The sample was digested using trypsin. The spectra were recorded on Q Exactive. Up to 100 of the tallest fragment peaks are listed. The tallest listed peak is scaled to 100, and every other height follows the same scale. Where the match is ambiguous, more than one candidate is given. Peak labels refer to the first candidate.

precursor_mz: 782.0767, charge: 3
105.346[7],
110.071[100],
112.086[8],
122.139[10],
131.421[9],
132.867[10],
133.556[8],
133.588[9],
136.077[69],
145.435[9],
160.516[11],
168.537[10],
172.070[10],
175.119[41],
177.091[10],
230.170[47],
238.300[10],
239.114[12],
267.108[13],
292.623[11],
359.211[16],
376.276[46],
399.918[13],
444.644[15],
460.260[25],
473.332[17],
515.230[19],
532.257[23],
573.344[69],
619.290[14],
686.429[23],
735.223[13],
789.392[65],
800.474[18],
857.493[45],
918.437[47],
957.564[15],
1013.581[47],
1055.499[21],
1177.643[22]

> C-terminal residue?
The residue is arginine (R).

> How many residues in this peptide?
19 residues.

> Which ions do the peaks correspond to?
- y1 +R, 175.12
- y4 +PME, 532.26
- y5 +S, 619.29
- y7 +GL, 789.39
- y8 +E, 918.44
- y9 +H, 1055.50
- b1 +(+229.16)-E, 359.21
- b2 +T, 460.26
- b3 +L, 573.34
- b4 +L, 686.43
- b5 +N, 800.47
- b6 +G, 857.49
- b8 +VG, 1013.58
- y4-NH3, 515.23
- int NG, 172.07
- int HE-CO, 239.11
- int HE, 267.11
- imm H, 110.07
- imm R-NH3, 112.09
- imm Y, 136.08
- whole tag, 230.17

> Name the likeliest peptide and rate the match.
(+229.16)-ETLLNGVGYLHEGLSPMER
Probability: 0.99

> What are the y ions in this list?
y1, y4, y5, y7, y8 and y9.

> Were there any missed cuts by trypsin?
Count: 0.

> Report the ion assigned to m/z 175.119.
The ion y1 gives the peak at m/z 175.119; it corresponds to the last residue (R), charge 1+.